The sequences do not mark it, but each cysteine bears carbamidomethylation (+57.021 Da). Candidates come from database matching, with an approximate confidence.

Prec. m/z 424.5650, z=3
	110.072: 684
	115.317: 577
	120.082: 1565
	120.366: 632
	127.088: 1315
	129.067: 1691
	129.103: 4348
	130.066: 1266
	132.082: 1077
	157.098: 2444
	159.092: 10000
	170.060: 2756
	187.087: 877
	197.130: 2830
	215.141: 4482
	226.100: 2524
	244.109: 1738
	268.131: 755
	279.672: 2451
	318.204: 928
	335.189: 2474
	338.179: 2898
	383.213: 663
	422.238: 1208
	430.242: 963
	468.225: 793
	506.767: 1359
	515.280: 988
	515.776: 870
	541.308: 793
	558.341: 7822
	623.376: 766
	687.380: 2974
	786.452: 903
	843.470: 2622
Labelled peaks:
- 558.341: y5
- 279.672: y5++
- 687.380: y6
- 786.452: y7
- 843.470: y8
- 422.238: y8++
- 515.280: y9++
- 129.103: y1-H2O
- 541.308: y5-NH3
- 335.189: y6-H2O++
- 506.767: y9-NH3++
- 468.225: b4-H2O
- 215.141: a2
- 157.098: int GV
- 244.109: int WG
- 159.092: W immonium
Candidate sequences:
* EIWGVEPSRAK (very high)
Modified residues: none; Formula: C57H90N16O17; Theoretical neutral mass: 1270.6670 Da; Error: +4.9 ppm; Explained intensity: 65%; Backbone bonds with an ion: 5 of 10; From protein: Alpha-1,4 glucan phosphorylase (PYGM, A0A6J0UG01); Protein positions: 824-834; Species: Pogona vitticeps

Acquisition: The study covers Anolis carolinensis and Pogona vitticeps. Protease for the digest: trypsin. Run on Orbitrap Exploris 480, fragmented with HCD.